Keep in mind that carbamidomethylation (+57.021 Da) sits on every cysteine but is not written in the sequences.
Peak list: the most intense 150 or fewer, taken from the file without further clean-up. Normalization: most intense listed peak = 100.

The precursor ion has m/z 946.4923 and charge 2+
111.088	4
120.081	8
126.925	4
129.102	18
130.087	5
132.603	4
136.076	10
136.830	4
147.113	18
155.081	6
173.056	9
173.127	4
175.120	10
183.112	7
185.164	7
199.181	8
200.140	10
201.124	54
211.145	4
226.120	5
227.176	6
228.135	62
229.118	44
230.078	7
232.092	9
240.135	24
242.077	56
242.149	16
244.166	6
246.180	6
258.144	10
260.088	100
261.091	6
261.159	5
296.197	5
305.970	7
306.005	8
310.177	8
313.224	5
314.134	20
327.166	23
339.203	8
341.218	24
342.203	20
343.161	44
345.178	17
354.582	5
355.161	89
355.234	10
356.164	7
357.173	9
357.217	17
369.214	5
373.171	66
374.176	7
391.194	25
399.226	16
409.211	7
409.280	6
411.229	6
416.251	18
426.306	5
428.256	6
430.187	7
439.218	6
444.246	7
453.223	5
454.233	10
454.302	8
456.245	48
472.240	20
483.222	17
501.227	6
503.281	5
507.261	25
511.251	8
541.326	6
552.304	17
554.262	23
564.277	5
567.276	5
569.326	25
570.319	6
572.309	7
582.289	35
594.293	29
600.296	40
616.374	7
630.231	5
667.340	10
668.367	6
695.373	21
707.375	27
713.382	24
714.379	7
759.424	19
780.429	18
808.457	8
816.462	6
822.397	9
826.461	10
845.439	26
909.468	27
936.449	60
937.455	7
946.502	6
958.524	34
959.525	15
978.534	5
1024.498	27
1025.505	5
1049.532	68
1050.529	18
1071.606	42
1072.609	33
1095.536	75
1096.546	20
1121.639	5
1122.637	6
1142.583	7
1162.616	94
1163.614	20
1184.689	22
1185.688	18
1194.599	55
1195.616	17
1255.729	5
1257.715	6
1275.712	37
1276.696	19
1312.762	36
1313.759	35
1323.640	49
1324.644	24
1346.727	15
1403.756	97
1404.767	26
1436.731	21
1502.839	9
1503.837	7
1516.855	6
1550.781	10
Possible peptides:
1. DLLNLEVADELLYSER (confidence 90%)
Mods: none
Calculated monoisotopic mass: 1890.9575 Da
Mass error: +6.6 ppm
Bonds covered: 13 of 15
Measured neutral mass: 1890.970 Da
Order not shown by the fragments: D1-L2, S14-E15
Ion assignments:
m/z 1095.536: y(9)
m/z 1194.599: y(10)
m/z 201.124: a(2)
m/z 1323.640: y(11)
m/z 456.245: b(4)
m/z 229.118: b(2)
m/z 1024.498: y(8)
m/z 909.468: y(7)
m/z 569.326: b(5)
m/z 391.194: y(3)
m/z 341.218: internal LLN
m/z 1324.644: y(11) isotope
m/z 554.262: y(4)
m/z 1436.731: y(12)
m/z 342.203: b(3)
m/z 1096.546: y(9) isotope
m/z 780.429: y(6)
m/z 552.304: b(5)-NH3
m/z 136.076: immonium Y
m/z 175.120: y(1)
m/z 667.340: y(5)
m/z 1550.781: y(13)
m/z 454.302: internal LLNL
m/z 439.218: b(4)-NH3
m/z 1025.505: y(8) isotope

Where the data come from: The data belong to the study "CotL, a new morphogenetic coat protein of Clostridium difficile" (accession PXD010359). Taxonomy: Clostridioides difficile 630. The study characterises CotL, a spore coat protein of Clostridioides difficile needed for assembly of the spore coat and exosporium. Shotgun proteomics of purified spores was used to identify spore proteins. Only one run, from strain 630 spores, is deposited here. Spore protein pellets in 8 M urea/100 mM NH4HCO3, sonicated, reduced (TCEP), alkylated (iodoacetamide), digested with Lys-C then trypsin, C18 desalted; nLC-1000 coupled to Q Exactive HF, DDA. Conditions of this sample: strain: 630; material: spores; extract: total spore proteins, urea 8 M. The protease used was trypsin. Run on Q Exactive HF, fragmented with HCD.